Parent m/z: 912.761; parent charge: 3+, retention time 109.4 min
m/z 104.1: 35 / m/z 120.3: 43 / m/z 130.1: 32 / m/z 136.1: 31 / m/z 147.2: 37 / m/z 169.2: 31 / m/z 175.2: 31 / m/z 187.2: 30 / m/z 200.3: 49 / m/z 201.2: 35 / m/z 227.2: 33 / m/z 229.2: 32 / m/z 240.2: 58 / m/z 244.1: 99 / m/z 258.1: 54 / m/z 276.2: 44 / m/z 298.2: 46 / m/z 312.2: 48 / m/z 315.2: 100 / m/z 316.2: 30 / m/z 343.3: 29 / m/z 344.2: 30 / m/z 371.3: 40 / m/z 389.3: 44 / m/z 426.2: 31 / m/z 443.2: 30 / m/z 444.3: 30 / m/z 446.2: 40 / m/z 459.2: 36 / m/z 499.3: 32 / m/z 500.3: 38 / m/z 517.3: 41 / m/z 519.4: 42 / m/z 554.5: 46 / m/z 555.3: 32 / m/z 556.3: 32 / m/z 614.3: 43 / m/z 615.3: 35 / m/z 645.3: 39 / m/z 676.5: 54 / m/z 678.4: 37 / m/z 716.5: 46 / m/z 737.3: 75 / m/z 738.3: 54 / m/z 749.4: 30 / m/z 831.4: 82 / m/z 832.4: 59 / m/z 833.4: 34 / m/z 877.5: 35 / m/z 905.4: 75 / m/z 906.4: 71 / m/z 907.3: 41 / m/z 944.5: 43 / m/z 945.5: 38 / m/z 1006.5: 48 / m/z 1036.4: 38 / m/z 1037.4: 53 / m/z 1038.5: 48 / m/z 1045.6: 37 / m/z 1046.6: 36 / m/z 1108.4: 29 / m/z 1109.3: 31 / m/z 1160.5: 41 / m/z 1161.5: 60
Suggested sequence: DPVM(ox)DYPAMAQDLLDTLDAQQIEK (0.98)
PTMs: oxidation on M4 | Calculated monoisotopic mass: 2735.2670 Da | Matched intensity: 28% | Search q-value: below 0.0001 | Neutral mass: 2735.261 Da | Order not fixed by the main ion series: D1-V3, D5-Y6, P7-A8, A10-L14
Fragment assignments: 831.4 [y7]; 737.3 [b6]; 905.4 [b8]; 312.2 [b3]; 716.5 [y6]; 276.2 [y2]; 389.3 [y3]; 944.5 [y8]; 517.3 [y4]; 1160.5 [y10]; 645.3 [y5]; 1036.4 [b9]; 1045.6 [y9]; 147.2 [y1]; 459.2 [b4]; 104.1 [imm. M]; 136.1 [imm. Y]

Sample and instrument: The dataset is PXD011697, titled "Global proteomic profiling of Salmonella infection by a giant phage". Experimental condition: organism: Salmonella enterica serovar Typhimurium; material: cells; medium: M9CA medium with glucose. The digestion used trypsin. Run on Orbitrap Fusion Lumos. Low-resolution MS/MS; allow 0.5 m/z on fragment masses.